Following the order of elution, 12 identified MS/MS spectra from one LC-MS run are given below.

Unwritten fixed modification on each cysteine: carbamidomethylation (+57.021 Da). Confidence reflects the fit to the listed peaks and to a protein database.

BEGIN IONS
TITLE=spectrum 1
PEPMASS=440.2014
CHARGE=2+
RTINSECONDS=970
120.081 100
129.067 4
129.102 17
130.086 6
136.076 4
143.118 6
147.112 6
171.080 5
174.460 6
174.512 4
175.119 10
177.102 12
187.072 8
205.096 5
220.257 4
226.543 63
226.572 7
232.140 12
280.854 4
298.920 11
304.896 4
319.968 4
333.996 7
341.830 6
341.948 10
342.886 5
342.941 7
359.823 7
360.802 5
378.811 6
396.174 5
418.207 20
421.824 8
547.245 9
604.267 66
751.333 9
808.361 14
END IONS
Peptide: AGFGEGEGR
Reliability: 99%
Other possibilities: nothing close
Calculated mass: 878.3882 Da; Protein match: Thiolase-like protein (FOMPIDRAFT_1124121, S8E890); Residues: 288-296; Residues the ladder does not order: G6-E7
Peak assignments:
mz,ion
175.119,y1
232.140,y2
418.207,y4
547.245,y5
604.267,y6
751.333,y7
808.361,y8
129.067,b2
396.174,y8-NH3++
177.102,int. GF-CO
187.072,int. GE
205.096,int. GF
120.081,imm(F)

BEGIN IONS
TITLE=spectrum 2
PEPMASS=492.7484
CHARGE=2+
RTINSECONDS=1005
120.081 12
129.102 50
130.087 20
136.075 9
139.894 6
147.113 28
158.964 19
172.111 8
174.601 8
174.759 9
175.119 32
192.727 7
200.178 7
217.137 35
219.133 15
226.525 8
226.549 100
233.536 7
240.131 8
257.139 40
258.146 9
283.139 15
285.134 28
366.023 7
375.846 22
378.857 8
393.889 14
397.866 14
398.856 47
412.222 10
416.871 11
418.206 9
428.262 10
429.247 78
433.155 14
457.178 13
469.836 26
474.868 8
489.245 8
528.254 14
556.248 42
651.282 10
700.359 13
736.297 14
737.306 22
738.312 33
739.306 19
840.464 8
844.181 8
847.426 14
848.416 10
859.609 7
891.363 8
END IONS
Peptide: HFDGVPGQK
Reliability: 99%
Other possibilities: nothing close
Calculated mass: 983.4825 Da; Residues the ladder does not order: D3-G4, P6-Q8
Peak assignments:
mz,ion
147.113,y1
429.247,y4
700.359,y7
847.426,y8
285.134,b2
457.178,b4
556.248,b5
129.102,y1-H2O
130.087,y1-NH3
258.146,y2-NH3
412.222,y4-NH3
257.139,a2
528.254,a5
283.139,int. PGQ
120.081,imm(F)

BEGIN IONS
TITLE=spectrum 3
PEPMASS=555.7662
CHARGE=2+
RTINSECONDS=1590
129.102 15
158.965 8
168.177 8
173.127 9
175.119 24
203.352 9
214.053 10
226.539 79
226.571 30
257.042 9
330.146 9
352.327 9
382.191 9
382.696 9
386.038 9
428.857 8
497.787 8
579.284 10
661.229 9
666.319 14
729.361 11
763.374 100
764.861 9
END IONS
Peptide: VTM[+15.9949]PSAEFGR
Reliability: 90%
Other possibilities: nothing close
Calculated mass: 1109.5175 Da; Protein match: DNA sliding clamp PCNA (FOMPIDRAFT_1168664, S8DW16); Residues: 137-146; Residues the ladder does not order: V1-M3, A6-G9
Peak assignments:
mz,ion
175.119,y1
579.284,y5
666.319,y6
763.374,y7
382.191,y7++
330.146,b3-H2O
173.127,a2

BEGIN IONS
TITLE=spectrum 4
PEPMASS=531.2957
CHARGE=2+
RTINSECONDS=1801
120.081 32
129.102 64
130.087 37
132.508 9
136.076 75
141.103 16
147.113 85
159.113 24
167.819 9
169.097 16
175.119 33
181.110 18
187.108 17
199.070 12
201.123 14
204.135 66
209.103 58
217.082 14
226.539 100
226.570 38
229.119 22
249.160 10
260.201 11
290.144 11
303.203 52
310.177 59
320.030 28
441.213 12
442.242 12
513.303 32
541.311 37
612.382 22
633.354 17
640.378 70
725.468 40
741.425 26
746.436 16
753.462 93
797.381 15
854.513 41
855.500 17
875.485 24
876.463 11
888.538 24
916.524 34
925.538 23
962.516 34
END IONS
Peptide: VSELNATSLK
Reliability: 99%
Other possibilities: nothing close
Calculated mass: 1060.5764 Da; Protein match: Enoyl reductase (ER) domain-containing protein (FOMPIDRAFT_1125780, S8E1Z0); Residues: 69-78; Residues the ladder does not order: N5-S8
Peak assignments:
mz,ion
147.113,y1
260.201,y2
633.354,y6
746.436,y7
875.485,y8
962.516,y9
187.108,b2
129.102,y1-H2O
130.087,y1-NH3
169.097,b2-H2O
159.113,a2
Probable second peptide in the scan: RGVEVVLYK [z=2] - y2 310.177, b4 442.242, b5 541.311, b6 640.378, b7 753.462, b8 916.524

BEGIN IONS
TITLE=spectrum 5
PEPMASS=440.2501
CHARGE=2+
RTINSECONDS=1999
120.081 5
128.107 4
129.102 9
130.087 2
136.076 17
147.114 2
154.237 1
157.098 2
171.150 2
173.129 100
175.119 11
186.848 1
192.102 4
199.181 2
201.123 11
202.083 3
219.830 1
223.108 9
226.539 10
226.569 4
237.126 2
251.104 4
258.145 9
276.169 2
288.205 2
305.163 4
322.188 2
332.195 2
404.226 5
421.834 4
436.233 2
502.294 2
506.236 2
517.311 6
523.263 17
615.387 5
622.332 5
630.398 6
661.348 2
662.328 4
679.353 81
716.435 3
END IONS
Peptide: YTIGLGQK
Reliability: 90%
Other possibilities: nothing close
Calculated mass: 878.4862 Da; Residues the ladder does not order: I3-L5, G6-Q7
Peak assignments:
mz,ion
147.114,y1
332.195,y3
615.387,y6
716.435,y7
129.102,y1-H2O
130.087,y1-NH3
258.145,y2-NH3
237.126,a2
136.076,imm(Y)
Probable second peptide in the scan: SIGVSNFR [z=2] - y1 175.119, b2 201.123, y2 322.188, y3 436.233, y4 523.263, y5 622.332, y6 679.353

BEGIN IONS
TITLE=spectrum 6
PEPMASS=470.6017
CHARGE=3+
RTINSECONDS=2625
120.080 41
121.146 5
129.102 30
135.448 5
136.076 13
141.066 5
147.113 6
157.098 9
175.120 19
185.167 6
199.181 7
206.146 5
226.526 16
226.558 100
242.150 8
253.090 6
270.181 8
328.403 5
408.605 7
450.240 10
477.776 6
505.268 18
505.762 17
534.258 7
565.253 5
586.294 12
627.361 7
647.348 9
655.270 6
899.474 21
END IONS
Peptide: GVILQGGAYTFKR
Reliability: 90%
Other possibilities: nothing close
Calculated mass: 1408.7827 Da; Protein match: BD-FAE-like domain-containing protein (FOMPIDRAFT_1047945, S8FVJ3); Residues: 192-204; Residues the ladder does not order: G1-V2, L4-Q5, G6-K12
Peak assignments:
mz,ion
175.120,y1
899.474,y8
450.240,y8++
627.361,y11++
157.098,b2
270.181,b3
505.268,y9-H2O++
505.762,y9-NH3++
129.102,a2
242.150,int. LQ
120.080,imm(F)
136.076,imm(Y)

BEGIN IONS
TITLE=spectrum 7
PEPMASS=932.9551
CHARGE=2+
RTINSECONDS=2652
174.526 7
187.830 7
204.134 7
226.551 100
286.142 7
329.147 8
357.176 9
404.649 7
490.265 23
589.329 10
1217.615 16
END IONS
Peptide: AAVDAGYADNSLQVGQTGK
Reliability: 90%
Other possibilities: nothing close
Calculated mass: 1863.8963 Da; Residues the ladder does not order: A1-D4, A5-Y7, A8-Q13, G15-T17, G18-K19
Peak assignments:
mz,ion
204.134,y2
490.265,y5
589.329,y6
1217.615,y12
357.176,b4

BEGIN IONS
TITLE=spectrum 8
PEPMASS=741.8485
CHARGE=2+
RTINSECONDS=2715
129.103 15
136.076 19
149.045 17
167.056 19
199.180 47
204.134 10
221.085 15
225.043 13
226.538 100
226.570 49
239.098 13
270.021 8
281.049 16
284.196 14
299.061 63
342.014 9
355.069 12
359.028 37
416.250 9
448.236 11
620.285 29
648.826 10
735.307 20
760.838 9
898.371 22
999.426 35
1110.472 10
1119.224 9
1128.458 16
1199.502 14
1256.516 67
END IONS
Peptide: IIGAETYDGDAMAR
Reliability: 99%
Other possibilities: nothing close
Calculated mass: 1481.6820 Da; Protein match: Threonine dehydratase (FOMPIDRAFT_1113583, S8EK27); Residues: 236-249; Residues the ladder does not order: G9-D10, A11-R14
Peak assignments:
mz,ion
448.236,y4
620.285,y6
735.307,y7
898.371,y8
999.426,y9
1128.458,y10
1199.502,y11
1256.516,y12
284.196,b3
199.180,a2
136.076,imm(Y)

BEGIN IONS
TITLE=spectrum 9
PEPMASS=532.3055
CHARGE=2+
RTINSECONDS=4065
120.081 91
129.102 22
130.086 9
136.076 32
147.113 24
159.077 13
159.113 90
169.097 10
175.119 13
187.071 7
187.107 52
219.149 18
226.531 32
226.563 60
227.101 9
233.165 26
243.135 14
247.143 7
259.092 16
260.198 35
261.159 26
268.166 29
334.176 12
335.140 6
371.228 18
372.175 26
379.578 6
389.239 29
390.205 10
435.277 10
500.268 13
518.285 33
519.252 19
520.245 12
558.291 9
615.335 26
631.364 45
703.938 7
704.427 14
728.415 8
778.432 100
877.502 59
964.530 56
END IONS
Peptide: VSVFLEELK
Reliability: 99%
Other possibilities: nothing close
Calculated mass: 1062.5961 Da; Protein match: Glutathione S-transferase C-terminal-like protein (FOMPIDRAFT_161269, S8FX65); Residues: 21-29; Residues the ladder does not order: none
Peak assignments:
mz,ion
147.113,y1
260.198,y2
389.239,y3
518.285,y4
631.364,y5
778.432,y6
877.502,y7
964.530,y8
187.107,b2
129.102,y1-H2O
130.086,y1-NH3
371.228,y3-H2O
500.268,y4-H2O
169.097,b2-H2O
268.166,b3-H2O
159.113,a2
219.149,int. VF-CO
233.165,int. FL-CO
243.135,int. LE
247.143,int. VF
259.092,int. EE
261.159,int. FL
334.176,int. SVF
372.175,int. LEE
390.205,int. FLE
120.081,imm(F)

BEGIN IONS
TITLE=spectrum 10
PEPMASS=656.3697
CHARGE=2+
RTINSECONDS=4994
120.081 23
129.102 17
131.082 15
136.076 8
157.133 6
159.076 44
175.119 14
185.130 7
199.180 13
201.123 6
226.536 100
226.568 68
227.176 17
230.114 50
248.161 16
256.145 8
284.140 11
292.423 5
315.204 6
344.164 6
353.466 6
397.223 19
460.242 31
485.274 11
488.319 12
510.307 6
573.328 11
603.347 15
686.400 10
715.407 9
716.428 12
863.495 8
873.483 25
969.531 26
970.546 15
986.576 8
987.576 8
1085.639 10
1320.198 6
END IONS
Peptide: TGALPWLLPDTK
Reliability: 99%
Other possibilities: nothing close
Calculated mass: 1310.7234 Da; Protein match: S-adenosylmethionine synthase (FOMPIDRAFT_1025924, S8DPI6); Residues: 168-179; Residues the ladder does not order: T1-G2, P5-W6, P9-D10, T11-K12
Peak assignments:
mz,ion
248.161,y2
460.242,y4
573.328,y5
686.400,y6
969.531,y8
485.274,y8++
159.076,b2
230.114,b3
129.102,y1-H2O
131.082,a2
397.223,int. LPW
510.307,int. LPWL

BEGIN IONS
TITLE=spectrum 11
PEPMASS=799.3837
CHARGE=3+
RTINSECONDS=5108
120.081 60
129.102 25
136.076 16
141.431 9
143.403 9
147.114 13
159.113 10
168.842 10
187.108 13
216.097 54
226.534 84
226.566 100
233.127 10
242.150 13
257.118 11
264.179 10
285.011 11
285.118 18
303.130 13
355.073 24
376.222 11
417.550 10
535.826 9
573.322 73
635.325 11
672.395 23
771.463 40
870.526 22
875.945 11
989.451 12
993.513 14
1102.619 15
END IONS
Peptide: SQSVEDSVNQLTDHVFSFTQK
Reliability: 90%
Other possibilities: nothing close
Calculated mass: 2395.1292 Da; Protein match: Glycogen [starch] synthase (FOMPIDRAFT_1024034, S8E491); Residues: 545-565; Residues the ladder does not order: S1-Q2, V4-D6, S7-D13, H14-F18, T19-Q20
Peak assignments:
mz,ion
147.114,y1
376.222,y3
993.513,y8
875.945,y15++
216.097,b2
303.130,b3
129.102,y1-H2O
989.451,y17-NH3++
285.118,b3-H2O
120.081,imm(F)

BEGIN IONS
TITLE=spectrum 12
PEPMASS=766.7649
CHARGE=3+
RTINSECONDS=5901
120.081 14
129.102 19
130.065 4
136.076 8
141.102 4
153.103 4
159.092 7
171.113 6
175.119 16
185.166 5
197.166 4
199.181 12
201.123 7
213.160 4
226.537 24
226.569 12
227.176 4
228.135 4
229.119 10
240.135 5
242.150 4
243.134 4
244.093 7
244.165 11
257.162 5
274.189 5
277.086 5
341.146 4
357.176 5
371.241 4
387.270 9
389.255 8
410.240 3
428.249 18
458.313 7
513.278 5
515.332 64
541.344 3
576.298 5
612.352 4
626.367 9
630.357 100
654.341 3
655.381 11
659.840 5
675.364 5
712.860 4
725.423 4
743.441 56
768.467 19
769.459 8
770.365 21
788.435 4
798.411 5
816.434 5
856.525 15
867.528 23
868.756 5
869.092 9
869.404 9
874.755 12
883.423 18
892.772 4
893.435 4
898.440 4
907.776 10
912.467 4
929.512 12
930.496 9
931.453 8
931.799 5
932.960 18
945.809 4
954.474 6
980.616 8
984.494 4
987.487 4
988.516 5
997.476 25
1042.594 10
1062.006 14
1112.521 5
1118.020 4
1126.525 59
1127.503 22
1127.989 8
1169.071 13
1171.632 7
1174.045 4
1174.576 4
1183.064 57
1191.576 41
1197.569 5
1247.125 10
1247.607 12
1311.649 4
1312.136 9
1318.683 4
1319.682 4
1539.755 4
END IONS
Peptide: KFLPAGDSLLEM[+15.9949]IVINLPSPK
Reliability: 99%
Other possibilities: nothing close
Calculated mass: 2297.2705 Da; Residues the ladder does not order: K1-L3, P4-S8, P18-S19, P20-K21
Peak assignments:
mz,ion
244.165,y2
428.249,y4
541.344,y5
655.381,y6
768.467,y7
867.528,y8
980.616,y9
389.255,b3
816.434,b8
929.512,b9
1042.594,b10
1171.632,b11
1318.683,b12
659.840,b12++
129.102,y1-H2O
410.240,y4-H2O
371.241,b3-H2O
798.411,b8-H2O
912.467,b9-NH3
513.278,b10-NH3++
788.435,a8
120.081,imm(F)
1319.682,b12 isotope

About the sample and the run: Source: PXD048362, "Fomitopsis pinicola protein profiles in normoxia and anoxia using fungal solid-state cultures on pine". The sample analysed here came from Fomitopsis pinicola. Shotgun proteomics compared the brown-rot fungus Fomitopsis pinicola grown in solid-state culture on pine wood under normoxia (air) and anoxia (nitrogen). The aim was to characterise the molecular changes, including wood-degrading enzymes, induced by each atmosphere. Proteins run briefly into SDS-PAGE, excised as a single band, trypsin digested; peptides analysed by LC-MS/MS on an Orbitrap (Q-Exactive HF / Exploris 480). Proteins were cut into peptides with trypsin. The measurements were made on Orbitrap Exploris 480.